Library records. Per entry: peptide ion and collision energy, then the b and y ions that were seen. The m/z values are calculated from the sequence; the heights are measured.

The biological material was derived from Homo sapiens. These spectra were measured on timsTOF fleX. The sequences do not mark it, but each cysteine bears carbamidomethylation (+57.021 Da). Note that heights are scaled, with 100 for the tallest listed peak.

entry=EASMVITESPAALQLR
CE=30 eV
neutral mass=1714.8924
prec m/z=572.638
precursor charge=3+
(419.159 100) b4; (855.505 35) y8; (861.402 72) b8; (948.434 44) b9; (984.547 88) y9; (1085.595 60) y10

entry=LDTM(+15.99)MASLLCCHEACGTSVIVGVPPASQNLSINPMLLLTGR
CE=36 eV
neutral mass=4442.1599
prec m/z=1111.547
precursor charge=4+
(900.534 27) y8; (961.530 100) y18(2+); (984.393 84) b17(2+); (992.479 31) b9; (1014.576 25) y9; (1039.575 80) y20(2+); (1089.109 72) y21(2+); (1127.661 60) y10
(1133.985 52) b20(2+)

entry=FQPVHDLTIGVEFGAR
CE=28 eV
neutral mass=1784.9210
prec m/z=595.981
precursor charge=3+
(724.341 100) b6; (735.378 45) y7; (837.425 72) b7; (848.462 19) y8; (938.473 91) b8; (949.510 86) y9; (1051.557 90) b9; (1062.594 88) y10
(1108.579 50) b10; (1177.621 36) y11

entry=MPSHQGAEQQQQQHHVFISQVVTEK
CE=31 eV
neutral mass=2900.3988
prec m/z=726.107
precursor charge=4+
(903.515 38) y8; (904.476 80) y15(2+); (926.419 83) b16(2+); (966.410 20) b9; (968.505 49) y16(2+); (1050.583 100) y9; (1094.468 45) b10

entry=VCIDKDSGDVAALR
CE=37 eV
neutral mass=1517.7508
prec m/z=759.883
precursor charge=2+
(818.371 93) b7; (903.453 63) y9; (990.420 37) b9; (1031.548 24) y10; (1146.575 100) y11

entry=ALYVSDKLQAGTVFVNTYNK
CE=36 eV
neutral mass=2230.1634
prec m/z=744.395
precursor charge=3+
(671.344 77) y12(2+); (849.446 63) y15(2+); (885.446 47) y7; (890.498 80) b8; (892.963 53) y16(2+); (904.483 77) b17(2+); (942.497 78) y17(2+); (984.515 77) y8
(1018.557 38) b9; (1024.028 100) y18(2+); (1089.594 82) b10; (1213.621 17) y11

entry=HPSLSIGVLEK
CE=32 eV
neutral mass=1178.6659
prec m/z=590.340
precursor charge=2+
(858.529 63) y8; (904.525 55) b9; (945.562 55) y9; (1033.568 34) b10; (1042.614 100) y10

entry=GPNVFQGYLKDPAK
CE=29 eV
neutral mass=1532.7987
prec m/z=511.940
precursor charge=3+
(368.193 3) b4; (558.325 5) y5; (700.341 3) b7; (834.472 2) y7; (863.405 7) b8; (891.493 100) y8; (976.489 7) b9; (1019.552 36) y9
(1166.620 7) y10

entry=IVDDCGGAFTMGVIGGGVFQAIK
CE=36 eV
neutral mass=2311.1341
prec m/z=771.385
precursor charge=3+
(603.244 43) b5; (762.916 80) y15(2+); (819.472 54) y8; (876.494 70) y9; (935.393 19) b9; (989.578 100) y10; (1036.440 83) b10; (1088.646 48) y11
(1145.668 70) y12; (1224.502 59) b12

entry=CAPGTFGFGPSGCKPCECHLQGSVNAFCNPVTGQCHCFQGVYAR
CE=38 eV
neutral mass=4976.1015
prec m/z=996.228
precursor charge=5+
(890.406 56) y15(2+); (947.428 73) y16(2+); (1027.443 14) y17(2+); (1137.526 12) y9; (1193.517 100) y20(2+)

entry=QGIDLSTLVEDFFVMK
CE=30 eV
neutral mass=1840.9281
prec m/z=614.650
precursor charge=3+
(786.385 38) y6; (828.446 51) b8; (915.428 100) y7; (927.515 37) b9; (1014.496 65) y8; (1127.581 9) y9